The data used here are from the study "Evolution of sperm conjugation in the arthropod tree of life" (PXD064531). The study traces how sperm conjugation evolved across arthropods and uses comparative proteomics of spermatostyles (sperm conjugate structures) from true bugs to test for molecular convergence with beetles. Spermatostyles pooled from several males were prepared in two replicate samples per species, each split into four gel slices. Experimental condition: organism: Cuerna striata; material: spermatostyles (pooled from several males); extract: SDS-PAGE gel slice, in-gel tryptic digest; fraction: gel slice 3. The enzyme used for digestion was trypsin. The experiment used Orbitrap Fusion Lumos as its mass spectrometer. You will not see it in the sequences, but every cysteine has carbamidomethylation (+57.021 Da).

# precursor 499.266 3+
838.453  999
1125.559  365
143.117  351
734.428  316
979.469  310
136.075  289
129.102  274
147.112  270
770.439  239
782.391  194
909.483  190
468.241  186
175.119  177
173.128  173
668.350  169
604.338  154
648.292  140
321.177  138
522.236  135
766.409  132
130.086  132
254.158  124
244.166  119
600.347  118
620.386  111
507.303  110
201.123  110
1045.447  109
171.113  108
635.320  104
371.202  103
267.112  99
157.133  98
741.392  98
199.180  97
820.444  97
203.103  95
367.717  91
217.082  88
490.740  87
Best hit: AVSLSEAPHSTQLR
How sure: very high
Competing matches: none
Monoisotopic mass: 1494.7791 Da; Bonds covered: 8 of 13; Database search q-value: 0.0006
Labelled peaks:
  143.117 a2
  171.113 b2
  173.128 SL-CO internal
  175.119 y1
  201.123 SL internal
  217.082 SE internal
  371.202 y6^2
  604.338 y5
  741.392 y6
  820.444 y7-H2O
  838.453 y7
  909.483 y8
  979.469 b10
  1125.559 y10